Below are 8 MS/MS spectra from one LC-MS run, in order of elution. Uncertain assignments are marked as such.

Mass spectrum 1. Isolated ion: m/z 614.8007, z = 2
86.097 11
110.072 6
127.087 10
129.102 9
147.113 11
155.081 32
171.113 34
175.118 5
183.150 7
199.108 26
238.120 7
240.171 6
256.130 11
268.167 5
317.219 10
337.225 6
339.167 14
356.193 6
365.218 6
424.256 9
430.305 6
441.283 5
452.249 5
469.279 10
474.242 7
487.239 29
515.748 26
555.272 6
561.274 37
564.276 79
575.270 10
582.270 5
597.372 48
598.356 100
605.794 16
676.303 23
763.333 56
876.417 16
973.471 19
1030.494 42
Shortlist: {"TPGPLSDSGNRQ": "secure, 99%"}
Modified residues: none
Intensity explained: 65%
Protein match: VPS26, retromer complex component B (VPS26B, A0AAA9S6K1)
Peak assignments: 86.10 [Imm-L/I], 127.09 [int. PG-CO], 155.08 [int. PG], 171.11 [a2], 199.11 [b2], 238.12 [b3-H2O], 256.13 [b3], 268.17 [int. GPL], 365.22 [int. PGPL], 452.25 [int. PGPLS], 474.24 [y4], 487.24 [y9^2], 515.75 [y10^2], 555.27 [y11-H2O^2], 561.27 [y5], 564.28 [y11^2], 605.79 [precursor-H2O^2], 676.30 [y6], 763.33 [y7], 876.42 [y8], 973.47 [y9], 1030.49 [y10]

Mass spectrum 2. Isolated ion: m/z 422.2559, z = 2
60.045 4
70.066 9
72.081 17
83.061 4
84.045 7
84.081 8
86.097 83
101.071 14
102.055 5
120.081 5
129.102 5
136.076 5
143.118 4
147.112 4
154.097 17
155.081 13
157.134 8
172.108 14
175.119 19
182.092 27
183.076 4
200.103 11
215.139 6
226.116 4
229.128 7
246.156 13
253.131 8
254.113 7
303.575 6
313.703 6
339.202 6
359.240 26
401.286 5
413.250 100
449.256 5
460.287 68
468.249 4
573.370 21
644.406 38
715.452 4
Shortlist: {"QAALTLAR": "secure, 99%"}
Modified residues: none
Intensity explained: 78%
Protein match: 3-hydroxyacyl-CoA dehydrogenase type-2 (HSD17B10, O02691)
Peak assignments: 84.05 [Imm-Q-NH3], 86.10 [Imm-L/I], 101.07 [a1], 172.11 [a2], 175.12 [y1], 182.09 [b2-H2O], 183.08 [b2-NH3], 200.10 [b2], 215.14 [int. LT], 229.13 [y2-NH3], 246.16 [y2], 253.13 [b3-H2O], 254.11 [b3-NH3], 313.70 [y6-H2O^2], 359.24 [y3], 413.25 [precursor-H2O^2], 460.29 [y4], 468.25 [b5-NH3], 573.37 [y5], 644.41 [y6], 715.45 [y7]

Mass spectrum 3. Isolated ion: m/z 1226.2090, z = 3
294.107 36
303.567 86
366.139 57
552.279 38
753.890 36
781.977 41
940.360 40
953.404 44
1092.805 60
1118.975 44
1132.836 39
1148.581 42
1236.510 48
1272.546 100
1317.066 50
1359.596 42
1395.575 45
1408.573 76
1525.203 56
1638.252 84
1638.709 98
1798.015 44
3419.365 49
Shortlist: {"SSGPAPEFLASSPPDNKSPEEAAGDQESEDDLSASR picked at isotope +2": "uncertain, 60%", "anything else": "uncertain, 40%"}
Peak assignments: 552.28 [int. PPDNK], 953.40 [y18^2], 1236.51 [y11], 1272.55 [y24^2], 1359.60 [y26^2], 1408.57 [y13], 1525.20 [y29^2], 1638.25 [y31^2]

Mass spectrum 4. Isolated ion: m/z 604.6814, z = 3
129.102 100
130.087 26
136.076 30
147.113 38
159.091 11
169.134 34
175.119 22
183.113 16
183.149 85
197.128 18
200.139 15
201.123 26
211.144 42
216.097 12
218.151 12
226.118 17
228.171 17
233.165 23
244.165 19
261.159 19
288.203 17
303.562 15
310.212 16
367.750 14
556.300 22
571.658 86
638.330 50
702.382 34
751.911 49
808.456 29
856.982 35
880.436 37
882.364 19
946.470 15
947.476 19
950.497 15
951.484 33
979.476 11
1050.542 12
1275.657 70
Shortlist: {"VPIVKPQVASW(+31.99)ELSVK": "favoured, 80%", "anything else": "outside chance, 20%"}
Peak assignments: 129.10 [y1-H2O], 130.09 [y1-NH3], 147.11 [y1], 159.09 [Imm-W], 169.13 [a2], 183.11 [int. LS-H2O], 183.15 [int. PI-CO], 197.13 [b2], 201.12 [int. LS], 211.14 [int. PI], 226.12 [int. PQ], 228.17 [y2-H2O], 310.21 [b3], 571.66 [y15^3], 638.33 [y11^2], 702.38 [y12^2], 751.91 [y13^2], 808.46 [y14^2], 856.98 [y15^2], 880.44 [y7], 951.48 [y8], 1050.54 [y9], 1275.66 [y11]

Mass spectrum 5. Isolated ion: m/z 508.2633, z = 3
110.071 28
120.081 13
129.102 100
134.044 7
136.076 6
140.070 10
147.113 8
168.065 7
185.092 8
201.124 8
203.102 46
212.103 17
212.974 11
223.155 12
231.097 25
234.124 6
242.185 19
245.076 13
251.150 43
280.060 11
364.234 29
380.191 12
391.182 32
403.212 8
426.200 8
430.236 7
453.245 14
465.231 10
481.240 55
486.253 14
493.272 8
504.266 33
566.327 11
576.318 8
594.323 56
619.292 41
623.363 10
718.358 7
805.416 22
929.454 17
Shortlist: {"TELHIPNVDLKED": "secure, 99%"}
Modified residues: none
Intensity explained: 74%
Protein match: Basigin (BSG, A0AAA9SSZ2)
Peak assignments: 110.07 [Imm-H], 134.04 [y1], 203.10 [a2], 212.10 [int. PN], 223.16 [int. LH-CO], 231.10 [b2], 242.19 [int. LK], 245.08 [y2-H2O], 251.15 [int. LH], 364.23 [int. LHI], 380.19 [int. ELH], 391.18 [y3], 403.21 [b7^2], 426.20 [int. PNVD], 453.25 [a4], 465.23 [y8^2], 481.24 [b4], 486.25 [y4-H2O], 493.27 [int. ELHI], 504.27 [y4], 566.33 [a5], 576.32 [b5-H2O], 594.32 [b5], 619.29 [y5], 718.36 [y6], 805.42 [b7], 929.45 [y8]

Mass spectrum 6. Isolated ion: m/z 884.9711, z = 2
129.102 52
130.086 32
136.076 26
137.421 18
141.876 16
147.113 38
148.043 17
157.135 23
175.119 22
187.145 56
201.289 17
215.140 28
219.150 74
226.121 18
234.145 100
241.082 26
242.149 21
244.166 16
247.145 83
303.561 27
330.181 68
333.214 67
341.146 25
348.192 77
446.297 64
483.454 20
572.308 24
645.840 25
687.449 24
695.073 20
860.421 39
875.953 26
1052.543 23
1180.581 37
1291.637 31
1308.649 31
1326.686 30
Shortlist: {"FVTLQQW(+31.99)M(+15.99)LQLVSK": "probable, 90%"}
Modified residues: dioxidation on W7 and oxidation on M8
Intensity explained: 73%
Peak assignments: 129.10 [y1-H2O], 130.09 [y1-NH3], 147.11 [y1], 187.15 [int. TL-CO], 215.14 [int. TL], 219.15 [a2], 234.15 [y2], 242.15 [int. LQ], 247.15 [b2], 330.18 [b3-H2O], 333.21 [y3], 348.19 [b3], 446.30 [y4], 572.31 [b5-NH3], 645.84 [y10-H2O^2], 687.45 [y6], 875.95 [precursor-H2O^2], 1052.54 [y8], 1180.58 [y9], 1291.64 [y10-NH3], 1308.65 [y10]

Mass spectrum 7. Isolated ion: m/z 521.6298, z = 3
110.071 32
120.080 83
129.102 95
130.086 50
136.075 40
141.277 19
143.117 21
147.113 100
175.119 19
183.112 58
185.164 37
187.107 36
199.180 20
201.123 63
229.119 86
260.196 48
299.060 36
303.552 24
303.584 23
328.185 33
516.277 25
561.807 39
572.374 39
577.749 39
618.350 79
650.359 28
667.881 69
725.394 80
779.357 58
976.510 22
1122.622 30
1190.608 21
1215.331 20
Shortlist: {"LDVLSNDLVVNVLK with a sodium ion in place of a proton (+21.982 Da); the site is not settled": "probable, 90%"}
Peak assignments: 129.10 [y1-H2O], 130.09 [y1-NH3], 147.11 [y1], 201.12 [a2], 229.12 [b2], 260.20 [y2], 328.19 [b3], 561.81 [y10^2], 572.37 [y5], 618.35 [y11^2], 667.88 [y12^2], 725.39 [y13^2], 779.36 [b7], 1122.62 [y10]

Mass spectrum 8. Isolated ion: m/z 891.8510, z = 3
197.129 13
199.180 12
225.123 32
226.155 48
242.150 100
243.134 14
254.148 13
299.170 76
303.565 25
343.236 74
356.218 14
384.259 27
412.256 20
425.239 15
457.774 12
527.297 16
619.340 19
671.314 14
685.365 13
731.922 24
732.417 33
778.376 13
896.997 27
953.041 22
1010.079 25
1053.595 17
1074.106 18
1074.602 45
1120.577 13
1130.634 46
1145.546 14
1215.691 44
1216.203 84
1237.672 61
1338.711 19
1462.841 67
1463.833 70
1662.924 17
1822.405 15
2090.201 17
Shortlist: {"LQGILELIESIPKPSPATEVNVPVK picked at isotope +2": "probable, 90%"}
Modified residues: none
Intensity explained: 80%
Protein match: Vacuolar protein sorting 13 homolog A (VPS13A, F1MM35)
Peak assignments: 197.13 [int. VP], 225.12 [b2-NH3], 226.16 [int. PK], 242.15 [b2], 243.13 [int. LE], 299.17 [b3], 343.24 [y3], 356.22 [int. ILE], 384.26 [a4], 412.26 [b4], 527.30 [y10^2], 619.34 [y12^2], 731.92 [y14^2], 732.42 [y14^2 isotope], 953.04 [y18^2], 1053.60 [y10], 1074.11 [y20^2], 1074.60 [y20^2 isotope], 1130.63 [y21^2], 1215.69 [y23^2], 1216.20 [y23^2 isotope], 1237.67 [y12], 1462.84 [y14], 1463.83 [y14 isotope], 1662.92 [y16]

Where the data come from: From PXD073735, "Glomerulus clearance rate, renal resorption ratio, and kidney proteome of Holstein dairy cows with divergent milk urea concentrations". The sample derives from Bos taurus. Conditions of this sample: strain: German Holstein; material: kidney cortex and medulla; medium: total mixed ration, 15% crude protein. The proteins were cleaved with trypsin. What were the spectra measured on? Q Exactive HF.